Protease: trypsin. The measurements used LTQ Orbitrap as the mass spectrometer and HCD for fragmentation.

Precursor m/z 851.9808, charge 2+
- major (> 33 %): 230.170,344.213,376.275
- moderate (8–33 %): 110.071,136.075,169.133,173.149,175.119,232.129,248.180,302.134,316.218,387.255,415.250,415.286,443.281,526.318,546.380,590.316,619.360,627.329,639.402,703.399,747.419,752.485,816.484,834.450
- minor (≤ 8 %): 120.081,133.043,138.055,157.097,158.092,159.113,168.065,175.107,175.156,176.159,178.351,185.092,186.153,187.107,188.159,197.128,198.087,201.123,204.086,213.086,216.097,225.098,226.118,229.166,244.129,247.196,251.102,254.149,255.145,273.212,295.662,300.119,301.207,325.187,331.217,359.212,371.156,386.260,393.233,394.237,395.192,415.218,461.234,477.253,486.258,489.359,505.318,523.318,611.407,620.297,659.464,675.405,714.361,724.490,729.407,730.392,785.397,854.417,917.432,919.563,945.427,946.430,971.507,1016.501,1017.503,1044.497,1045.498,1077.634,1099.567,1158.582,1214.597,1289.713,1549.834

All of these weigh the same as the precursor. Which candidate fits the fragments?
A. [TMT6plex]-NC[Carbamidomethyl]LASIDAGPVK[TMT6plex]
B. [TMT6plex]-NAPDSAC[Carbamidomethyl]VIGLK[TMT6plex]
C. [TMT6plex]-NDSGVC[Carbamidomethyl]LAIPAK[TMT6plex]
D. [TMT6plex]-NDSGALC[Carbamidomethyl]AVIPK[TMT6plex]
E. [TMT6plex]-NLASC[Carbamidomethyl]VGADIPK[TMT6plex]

Select B ([TMT6plex]-NAPDSAC[Carbamidomethyl]VIGLK[TMT6plex]).

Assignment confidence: high, 99%
Peak assignments: y1 (376.275), y2 (489.359), y3 (546.380), y4 (659.464), b1 (344.213), b2 (415.250), b4 (627.329), b5 (714.361), b6 (785.397), b7 (945.427), b8 (1044.497), b10 (1214.597), a1 (316.218), a2 (387.255), a7 (917.432), a8 (1016.501), PDS internal (300.119), APDS internal (371.156), Imm-C(cam) (133.043), whole tag (230.170), b7 isotope (946.430), b8 isotope (1045.498)